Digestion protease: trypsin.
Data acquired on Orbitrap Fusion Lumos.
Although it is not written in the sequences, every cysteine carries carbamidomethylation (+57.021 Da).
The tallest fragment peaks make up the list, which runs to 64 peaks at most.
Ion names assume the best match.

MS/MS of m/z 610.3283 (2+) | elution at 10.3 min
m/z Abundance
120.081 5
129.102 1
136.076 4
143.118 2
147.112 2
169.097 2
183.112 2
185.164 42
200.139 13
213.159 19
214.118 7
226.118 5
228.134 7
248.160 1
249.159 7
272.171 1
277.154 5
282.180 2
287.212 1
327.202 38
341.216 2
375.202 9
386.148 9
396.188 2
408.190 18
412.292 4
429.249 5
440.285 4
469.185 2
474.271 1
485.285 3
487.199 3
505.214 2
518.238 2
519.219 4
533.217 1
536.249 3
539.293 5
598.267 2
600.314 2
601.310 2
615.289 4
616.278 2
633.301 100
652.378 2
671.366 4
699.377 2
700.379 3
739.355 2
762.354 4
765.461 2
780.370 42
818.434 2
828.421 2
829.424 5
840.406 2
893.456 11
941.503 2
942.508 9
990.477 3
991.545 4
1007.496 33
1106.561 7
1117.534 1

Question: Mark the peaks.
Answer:
m/z 633.301: y(5)
m/z 185.164: a(2)
m/z 780.370: y(6)
m/z 327.202: b(3)
m/z 1007.496: y(8)
m/z 213.159: b(2)
m/z 408.190: y(3)
m/z 200.139: internal-NL-CO
m/z 893.456: y(7)
m/z 375.202: internal-NLF
m/z 386.148: internal-PQC
m/z 1106.561: y(9)
m/z 228.134: internal-NL
m/z 214.118: internal-VN
m/z 226.118: internal-PQ
m/z 120.081: imm. F
m/z 412.292: a(4)
m/z 762.354: y(6)-H2O
m/z 440.285: b(4)
m/z 519.219: y(4)-NH3
m/z 615.289: y(5)-H2O
m/z 990.477: y(8)-NH3
m/z 487.199: internal-PQCT
m/z 536.249: y(4)
m/z 147.112: y(1)
m/z 518.238: y(4)-H2O
m/z 616.278: y(5)-NH3
m/z 129.102: y(1)-H2O
m/z 474.271: internal-VNLF
m/z 248.160: y(2)
m/z 533.217: internal-FPQC

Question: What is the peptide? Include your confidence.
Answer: IVNLFPQCTK
Posterior probability: 0.99

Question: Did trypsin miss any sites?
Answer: None were missed.